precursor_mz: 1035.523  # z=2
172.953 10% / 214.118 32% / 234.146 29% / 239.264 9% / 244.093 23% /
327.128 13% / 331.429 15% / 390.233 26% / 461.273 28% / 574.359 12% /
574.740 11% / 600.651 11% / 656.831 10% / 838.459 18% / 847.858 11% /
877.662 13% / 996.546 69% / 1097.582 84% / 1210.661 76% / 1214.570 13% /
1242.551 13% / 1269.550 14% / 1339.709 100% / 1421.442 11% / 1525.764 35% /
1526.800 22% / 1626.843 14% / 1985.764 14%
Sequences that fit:
#1 VNETTWELTGTYTIAGVSK (0.99)
Mods: none | Chemical formula: C92H144N22O32 | Share of listed intensity explained: 76% | Cleavages seen: 12 of 18 | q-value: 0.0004 | From protein: YceI-like domain-containing protein (SAMN05444388_101123, A0A1M5FVS6) | Residues: 115-133 | Species: Flavobacterium johnsoniae
Peak annotations:
234.146  y2
390.233  y4
461.273  y5
574.359  y6
838.459  y8
996.546  y10
1097.582  y11
1210.661  y12
1339.709  y13
1525.764  y14
1626.843  y15
214.118  b2
1214.570  b11-H2O
244.093  internal-NE

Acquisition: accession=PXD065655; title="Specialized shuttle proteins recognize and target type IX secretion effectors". The sample material stems from Flavobacterium johnsoniae. The study asks which PorP/SprF-like shuttle proteins recognize Type B C-terminal domains (CTDs) of type IX secretion substrates in Flavobacterium johnsoniae. Strains producing sfGFP fused to various CTDs, or periplasmic sfGFP as a control, were cross-linked and anti-GFP pull-downs were analysed by label-free quantitative proteomics, with three biological replicates each injected three times. Sample conditions: strain: CJ1827 (streptomycin-resistant derivative of ATCC 17061); material: cell lysate; medium: Casitone Yeast Extract (CYE); extract: anti-GFP co-immunoprecipitation after DSSO cross-linking. Proteolysis was carried out with trypsin. The spectra were recorded on Q Exactive Plus. Processing: isotope clusters collapsed and converted to charge 1; other peaks left as measured.